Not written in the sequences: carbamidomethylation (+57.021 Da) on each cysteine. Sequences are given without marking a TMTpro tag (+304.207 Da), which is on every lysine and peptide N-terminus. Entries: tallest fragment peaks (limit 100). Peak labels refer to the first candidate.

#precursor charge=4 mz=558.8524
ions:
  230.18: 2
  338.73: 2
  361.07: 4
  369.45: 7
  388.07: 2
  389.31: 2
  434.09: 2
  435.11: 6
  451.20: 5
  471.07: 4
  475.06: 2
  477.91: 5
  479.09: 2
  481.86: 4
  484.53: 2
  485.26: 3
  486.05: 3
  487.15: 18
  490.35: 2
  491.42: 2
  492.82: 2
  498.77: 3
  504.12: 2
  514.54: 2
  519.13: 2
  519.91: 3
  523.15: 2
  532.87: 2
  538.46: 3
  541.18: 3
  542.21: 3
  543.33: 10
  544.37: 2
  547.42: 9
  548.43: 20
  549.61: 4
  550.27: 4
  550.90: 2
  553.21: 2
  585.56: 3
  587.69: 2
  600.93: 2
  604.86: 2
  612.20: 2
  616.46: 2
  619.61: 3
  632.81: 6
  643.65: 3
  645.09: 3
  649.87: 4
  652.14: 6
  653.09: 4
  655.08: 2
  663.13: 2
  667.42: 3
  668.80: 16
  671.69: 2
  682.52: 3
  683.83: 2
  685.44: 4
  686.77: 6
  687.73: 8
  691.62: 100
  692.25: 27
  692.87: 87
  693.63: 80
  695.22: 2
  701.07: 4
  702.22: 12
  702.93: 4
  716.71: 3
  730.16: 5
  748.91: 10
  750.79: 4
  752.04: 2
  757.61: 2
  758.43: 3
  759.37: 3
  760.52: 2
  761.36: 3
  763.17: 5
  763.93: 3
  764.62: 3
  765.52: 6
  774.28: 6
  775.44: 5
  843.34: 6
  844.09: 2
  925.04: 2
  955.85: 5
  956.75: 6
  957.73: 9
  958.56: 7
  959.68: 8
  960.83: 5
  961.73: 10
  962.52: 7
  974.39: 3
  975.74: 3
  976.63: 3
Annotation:
| m/z | ion |
|---|---|
| 548.43 | y_2 +PK |
| 748.91 | y_8(2+) |
| 487.15 | b_5(3+) |
| 549.61 | y_2 isotope |
First choice: KMTGKPEPK, probability 0.90
Chemical formula: C76[13C]28H178N16[15N]8O25S
Mass error: -0.6 ppm
Share of listed intensity explained: 7%
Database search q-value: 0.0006
Taxon: Homo sapiens

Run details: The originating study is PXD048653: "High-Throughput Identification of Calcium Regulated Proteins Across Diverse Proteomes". Material from Homo sapiens was analysed. Sample details: strain: HEK293T; material: cell lysate, soluble fraction after heating; treatment: thermal gradient 42-62 °C (PISA); fraction: 3. Enzyme used for proteolysis: trypsin. Spectra were acquired by CID fragmentation; the instrument was Orbitrap Eclipse. Fragment m/z values are accurate only to about 0.5.